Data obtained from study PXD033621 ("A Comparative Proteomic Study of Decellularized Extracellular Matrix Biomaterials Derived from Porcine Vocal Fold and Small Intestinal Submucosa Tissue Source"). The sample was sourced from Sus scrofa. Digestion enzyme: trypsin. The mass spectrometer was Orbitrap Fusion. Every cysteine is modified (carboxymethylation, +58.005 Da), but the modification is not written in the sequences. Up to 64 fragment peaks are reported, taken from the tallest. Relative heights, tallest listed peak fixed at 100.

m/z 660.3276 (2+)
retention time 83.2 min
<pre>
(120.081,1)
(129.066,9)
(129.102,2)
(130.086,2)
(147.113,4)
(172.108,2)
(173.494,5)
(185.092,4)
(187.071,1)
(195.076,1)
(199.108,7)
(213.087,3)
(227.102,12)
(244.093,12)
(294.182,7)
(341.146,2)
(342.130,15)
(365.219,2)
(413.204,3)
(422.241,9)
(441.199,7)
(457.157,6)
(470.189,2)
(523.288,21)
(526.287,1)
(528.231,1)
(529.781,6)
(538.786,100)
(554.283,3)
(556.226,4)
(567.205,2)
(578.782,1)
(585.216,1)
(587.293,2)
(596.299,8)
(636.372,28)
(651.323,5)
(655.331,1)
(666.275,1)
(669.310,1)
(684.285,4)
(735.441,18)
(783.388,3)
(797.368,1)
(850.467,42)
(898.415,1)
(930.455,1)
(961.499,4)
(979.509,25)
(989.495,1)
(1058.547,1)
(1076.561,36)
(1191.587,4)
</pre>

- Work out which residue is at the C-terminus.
  K = lysine.

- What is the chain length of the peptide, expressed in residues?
  Length: 13 residues.

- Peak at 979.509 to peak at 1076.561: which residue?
  The difference is 97.052, which corresponds to proline (P), residue mass 97.053.

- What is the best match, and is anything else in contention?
    GADPEDVITGAFK (confidence 0.99)

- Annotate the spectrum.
  147.113 is y1, 294.182 is y2, 365.219 is y3, 422.241 is y4, 523.288 is y5, 636.372 is y6, 735.441 is y7, 850.467 is y8, 979.509 is y9, 1076.561 is y10, 538.786 is y10²⁺, 1191.587 is y11, 596.299 is y11²⁺, 129.066 is b2, 244.093 is b3, 341.146 is b4, 470.189 is b5, 585.216 is b6, 684.285 is b7, 797.368 is b8, 898.415 is b9, 129.102 is y1-H2O, 130.086 is y1-NH3, 961.499 is y9-H2O, 1058.547 is y10-H2O, 529.781 is y10-H2O²⁺, 587.293 is y11-H2O²⁺, 567.205 is b6-H2O, 666.275 is b7-H2O, 651.323 is precursor-H2O²⁺, 185.092 is DP-CO internal, 187.071 is AD internal, 199.108 is PE-CO internal, 213.087 is DP internal, 227.102 is PE internal, 342.130 is DPE internal, 441.199 is PEDV internal, 457.157 is DPED internal, 554.283 is PEDVI internal, 655.331 is PEDVIT internal, 120.081 is immonium F

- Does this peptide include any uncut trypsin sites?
  No, none.

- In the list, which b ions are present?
  b2, b3, b4, b5, b6, b7, b8 and b9.

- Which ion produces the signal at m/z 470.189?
  The ion b5 accounts for m/z 470.189: the first 5 residues (GADPE), charge 1+.